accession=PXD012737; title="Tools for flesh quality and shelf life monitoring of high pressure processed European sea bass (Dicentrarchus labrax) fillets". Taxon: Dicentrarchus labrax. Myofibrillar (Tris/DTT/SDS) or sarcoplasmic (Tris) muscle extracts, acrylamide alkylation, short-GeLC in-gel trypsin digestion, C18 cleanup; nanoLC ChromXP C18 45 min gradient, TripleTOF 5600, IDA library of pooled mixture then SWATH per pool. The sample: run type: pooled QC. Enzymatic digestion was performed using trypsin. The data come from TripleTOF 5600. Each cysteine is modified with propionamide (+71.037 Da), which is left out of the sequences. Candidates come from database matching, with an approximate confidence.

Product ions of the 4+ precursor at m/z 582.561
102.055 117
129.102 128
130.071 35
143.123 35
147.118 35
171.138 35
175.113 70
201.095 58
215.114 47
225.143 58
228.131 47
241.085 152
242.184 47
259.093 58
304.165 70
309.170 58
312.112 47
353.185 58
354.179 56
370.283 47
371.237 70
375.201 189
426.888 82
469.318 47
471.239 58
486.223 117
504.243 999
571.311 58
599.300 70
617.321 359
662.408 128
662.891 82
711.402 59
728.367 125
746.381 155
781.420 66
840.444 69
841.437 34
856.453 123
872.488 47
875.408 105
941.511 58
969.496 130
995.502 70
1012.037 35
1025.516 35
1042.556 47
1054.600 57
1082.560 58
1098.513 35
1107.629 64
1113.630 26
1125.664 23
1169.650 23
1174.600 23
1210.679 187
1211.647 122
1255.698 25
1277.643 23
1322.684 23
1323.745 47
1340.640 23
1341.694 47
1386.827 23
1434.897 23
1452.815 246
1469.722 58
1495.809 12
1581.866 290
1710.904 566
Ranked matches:
1. LKELQARIEELEEELEAER (prob. 45%)
2. IKELQARIEELEEEIEAER (prob. 45%)
These differ only by I and L, which have the same mass.
Neutral mass: 2326.215 Da
Fragment ions, taking the likeliest candidate: 304.165 y2 +ER, 375.201 y3 +A, 504.243 y4 +E, 617.321 y5 +L, 309.170 y5^2, 746.381 y6 +E, 875.408 y7 +E, 242.184 b2 +LK, 371.237 b3 +E, 1210.679 b10, 1323.745 b11 +L, 1452.815 b12 +E, 1581.866 b13 +E, 1710.904 b14 +E, 486.223 y4-H2O, 728.367 y6-H2O, 241.085 int EE-H2O, 259.093 int EE, 102.055 imm(E)